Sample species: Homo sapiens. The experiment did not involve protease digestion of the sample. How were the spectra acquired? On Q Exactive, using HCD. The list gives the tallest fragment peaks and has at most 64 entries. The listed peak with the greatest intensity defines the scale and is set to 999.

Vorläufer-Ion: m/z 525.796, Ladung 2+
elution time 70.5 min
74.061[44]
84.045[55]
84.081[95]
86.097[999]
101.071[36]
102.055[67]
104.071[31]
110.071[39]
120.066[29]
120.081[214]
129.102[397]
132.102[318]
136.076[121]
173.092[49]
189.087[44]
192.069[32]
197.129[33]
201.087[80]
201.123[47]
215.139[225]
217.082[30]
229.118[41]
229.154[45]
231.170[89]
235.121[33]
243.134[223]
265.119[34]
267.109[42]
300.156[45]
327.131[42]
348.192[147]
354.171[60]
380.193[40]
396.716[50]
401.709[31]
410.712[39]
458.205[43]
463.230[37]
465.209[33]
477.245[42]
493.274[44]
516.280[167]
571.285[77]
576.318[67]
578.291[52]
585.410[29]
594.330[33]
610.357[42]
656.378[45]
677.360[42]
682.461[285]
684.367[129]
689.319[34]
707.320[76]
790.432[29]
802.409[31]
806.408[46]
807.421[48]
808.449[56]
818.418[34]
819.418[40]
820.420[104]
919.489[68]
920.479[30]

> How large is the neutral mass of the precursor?
The expression (m/z − 1.00728) × 2 evaluates to 1049.577 Da.

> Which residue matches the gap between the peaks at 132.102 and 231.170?
The gap amounts to 99.068; the matching residue is valine (V) at residue mass 99.068.

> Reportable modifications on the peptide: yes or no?
The answer is no.

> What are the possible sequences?
IETPHEIVL - 0.99

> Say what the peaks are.
- imm. T, 74.061
- imm. E-H2O, 84.045
- imm. L/I, 86.097
- imm. E, 102.055
- imm. H, 110.071
- y1, 132.102
- a2, 215.139
- y2, 231.170
- internal PH, 235.121
- b2, 243.134
- internal HE, 267.109
- b6^2, 354.171
- internal HEI, 380.193
- b7-H2O^2, 401.709
- b7^2, 410.712
- internal ETPH, 465.209
- internal PHEI, 477.245
- internal PHEIV, 576.318
- b5, 578.291
- y5, 610.357
- b6-H2O, 689.319
- b7-H2O, 802.409
- y7, 808.449
- b7, 820.420
- b8, 919.489

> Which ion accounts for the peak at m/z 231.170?
Peak m/z 231.170 -> y2: the last 2 residues (VL), charge 1+.

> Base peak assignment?
The peak at m/z 86.097 belongs to imm. L/I, i.e. the immonium ion of leucine or isoleucine.